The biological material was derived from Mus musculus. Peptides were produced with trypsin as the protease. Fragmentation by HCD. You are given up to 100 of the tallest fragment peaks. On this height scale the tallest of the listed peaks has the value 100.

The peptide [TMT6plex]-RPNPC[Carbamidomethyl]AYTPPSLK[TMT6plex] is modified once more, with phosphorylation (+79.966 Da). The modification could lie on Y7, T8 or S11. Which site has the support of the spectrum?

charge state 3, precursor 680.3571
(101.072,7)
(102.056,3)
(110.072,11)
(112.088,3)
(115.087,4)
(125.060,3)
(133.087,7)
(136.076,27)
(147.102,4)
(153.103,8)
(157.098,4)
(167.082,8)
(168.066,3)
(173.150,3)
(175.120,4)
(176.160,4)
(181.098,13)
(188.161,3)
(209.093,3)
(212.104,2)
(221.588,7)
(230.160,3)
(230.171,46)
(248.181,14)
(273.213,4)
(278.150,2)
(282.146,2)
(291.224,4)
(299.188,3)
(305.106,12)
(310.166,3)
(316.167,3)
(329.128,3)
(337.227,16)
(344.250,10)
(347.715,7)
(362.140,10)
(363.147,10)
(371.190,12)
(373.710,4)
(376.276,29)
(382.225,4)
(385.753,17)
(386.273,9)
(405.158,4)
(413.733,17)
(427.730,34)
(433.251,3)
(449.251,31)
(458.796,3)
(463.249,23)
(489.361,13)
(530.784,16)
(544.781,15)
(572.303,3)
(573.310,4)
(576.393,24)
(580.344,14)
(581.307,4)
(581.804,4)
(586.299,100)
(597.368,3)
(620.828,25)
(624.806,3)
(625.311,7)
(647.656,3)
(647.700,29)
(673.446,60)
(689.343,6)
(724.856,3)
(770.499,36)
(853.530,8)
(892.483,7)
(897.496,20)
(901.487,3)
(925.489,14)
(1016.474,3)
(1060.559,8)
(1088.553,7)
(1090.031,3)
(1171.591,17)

The modification must be on T8, not on Y7, to fit b(7)^2 at 544.781 and b(7) at 1088.553. T8, not S11, is consistent with y(3) at 576.393, y(4) at 673.446 and y(5) at 770.499. T8 bears the modification, and the peptide is [TMT6plex]-RPNPC[Carbamidomethyl]AYT[Phospho]PPSLK[TMT6plex].

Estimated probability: 99%
Fragment ions: 112.088 [Imm-R-NH3], 136.076 [Imm-Y], 212.104 [int PN], 230.171 [cleaved tag], 282.146 [int PPS], 299.188 [b(3)^2], 329.128 [int PC[Carbamidomethyl]A], 337.227 [y(4)^2], 347.715 [b(4)^2], 376.276 [y(1)], 385.753 [y(5)^2], 386.273 [b(1)], 427.730 [b(5)^2], 463.249 [b(6)^2], 489.361 [y(2)], 544.781 [b(7)^2], 576.393 [y(3)], 580.344 [b(3)-NH3], 586.299 [b(8)-H3PO4^2], 597.368 [b(3)], 647.700 [parent-H3PO4^3], 673.446 [y(4)], 770.499 [y(5)], 853.530 [y(6)-H3PO4], 897.496 [a(6)], 925.489 [b(6)], 1060.559 [a(7)], 1088.553 [b(7)], 1171.591 [b(8)-H3PO4]